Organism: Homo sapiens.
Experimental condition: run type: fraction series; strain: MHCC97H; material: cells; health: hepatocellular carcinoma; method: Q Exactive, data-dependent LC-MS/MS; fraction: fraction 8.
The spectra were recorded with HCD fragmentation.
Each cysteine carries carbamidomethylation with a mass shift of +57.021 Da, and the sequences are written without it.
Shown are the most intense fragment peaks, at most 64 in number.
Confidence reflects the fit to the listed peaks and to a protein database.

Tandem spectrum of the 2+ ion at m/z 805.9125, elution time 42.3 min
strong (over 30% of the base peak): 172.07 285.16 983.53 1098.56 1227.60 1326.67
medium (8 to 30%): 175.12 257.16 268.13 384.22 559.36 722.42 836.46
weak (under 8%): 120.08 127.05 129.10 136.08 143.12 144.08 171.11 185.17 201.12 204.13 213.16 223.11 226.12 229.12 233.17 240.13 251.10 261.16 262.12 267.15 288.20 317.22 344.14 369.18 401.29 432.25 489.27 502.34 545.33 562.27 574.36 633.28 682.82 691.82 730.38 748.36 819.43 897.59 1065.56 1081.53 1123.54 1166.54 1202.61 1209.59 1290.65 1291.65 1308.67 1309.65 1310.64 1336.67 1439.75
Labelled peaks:
175.12: y1
288.20: y2
401.29: y3
502.34: y4
559.36: y5
722.42: y6
836.46: y7
983.53: y8
1098.56: y9
1227.60: y10
1326.67: y11
1439.75: y12
172.07: b2
285.16: b3
1081.53: y9-NH3
1209.59: y10-H2O
1308.67: y11-H2O
1309.65: y11-NH3
267.15: b3-H2O
268.13: b3-NH3
144.08: a2
257.16: a3
143.12: internal GI-CO
171.11: internal GI
185.17: internal IV-CO
201.12: internal VE-CO
213.16: internal IV
229.12: internal VE
262.12: internal FN
344.14: internal VED
120.08: imm F
136.08: imm Y
Possible sequences:
- NGIVEDFNYGTLLR	99%
Molecular formula: C72H111N19O23; Calculated monoisotopic mass: 1609.8100 Da; Error: +0.3 ppm; Bond coverage: 12 of 13; Measured neutral mass: 1609.810 Da